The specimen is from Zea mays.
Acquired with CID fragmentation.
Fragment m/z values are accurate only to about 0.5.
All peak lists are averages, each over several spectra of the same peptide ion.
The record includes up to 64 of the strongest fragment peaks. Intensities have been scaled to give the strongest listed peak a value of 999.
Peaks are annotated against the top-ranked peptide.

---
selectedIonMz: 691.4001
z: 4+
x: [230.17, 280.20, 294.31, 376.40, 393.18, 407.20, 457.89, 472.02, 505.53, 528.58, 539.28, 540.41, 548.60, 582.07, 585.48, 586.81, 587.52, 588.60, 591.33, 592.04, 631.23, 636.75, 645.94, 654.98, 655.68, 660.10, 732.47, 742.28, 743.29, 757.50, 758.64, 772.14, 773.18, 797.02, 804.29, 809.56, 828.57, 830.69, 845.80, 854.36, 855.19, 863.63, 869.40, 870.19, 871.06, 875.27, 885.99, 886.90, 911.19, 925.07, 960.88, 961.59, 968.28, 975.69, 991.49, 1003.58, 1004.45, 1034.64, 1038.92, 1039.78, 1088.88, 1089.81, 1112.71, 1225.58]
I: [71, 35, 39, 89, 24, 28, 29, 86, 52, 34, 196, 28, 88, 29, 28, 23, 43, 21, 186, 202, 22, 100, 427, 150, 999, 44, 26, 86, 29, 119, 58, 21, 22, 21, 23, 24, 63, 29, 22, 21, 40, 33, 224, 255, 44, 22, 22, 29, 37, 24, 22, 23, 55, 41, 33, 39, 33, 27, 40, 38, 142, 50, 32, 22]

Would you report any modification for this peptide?
Yes. Modification list: a TMT 6/10/11-plex tag on the N-terminus, a TMT 6/10/11-plex tag on K1, a TMT 6/10/11-plex tag on K7 and a TMT 6/10/11-plex tag on K15.

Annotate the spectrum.
294.31: b1(2+), 376.40: y1, 472.02: b4(2+), 539.28: y2, 540.41: y2 iso1, 548.60: b8(3+), 587.52: b1, 588.60: b1 iso1, 591.33: b9(3+), 645.94: b10(3+), 742.28: b13(3+), 757.50: y4, 758.64: y4 iso1, 828.57: y5, 911.19: y11(2+), 968.28: b10(2+), 975.69: y12(2+), 1088.88: y14(2+), 1112.71: b13(2+)

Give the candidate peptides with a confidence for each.
[TMT6plex]-K[TMT6plex]PEEITK[TMT6plex]EEYAAFYK[TMT6plex] [high, 99%]